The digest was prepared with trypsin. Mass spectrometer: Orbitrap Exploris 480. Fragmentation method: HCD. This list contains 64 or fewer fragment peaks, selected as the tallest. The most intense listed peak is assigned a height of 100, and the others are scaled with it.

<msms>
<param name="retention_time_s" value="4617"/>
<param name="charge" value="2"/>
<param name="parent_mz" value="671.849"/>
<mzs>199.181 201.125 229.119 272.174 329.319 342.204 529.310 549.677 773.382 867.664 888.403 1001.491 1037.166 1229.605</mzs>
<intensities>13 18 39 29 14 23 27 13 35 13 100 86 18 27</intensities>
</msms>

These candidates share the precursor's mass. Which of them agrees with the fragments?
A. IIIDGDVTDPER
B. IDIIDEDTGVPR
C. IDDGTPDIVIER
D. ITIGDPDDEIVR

B, IDIIDEDTGVPR. Matched b and y fragment ions: 2 for A, 8 for B, 2 for C and 1 for D.

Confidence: very high
Labelled peaks: 272.17 is y2, 529.31 is y5, 773.38 is y7, 888.40 is y8, 1001.49 is y9, 1229.61 is y11, 229.12 is b2, 342.20 is b3, 201.13 is a2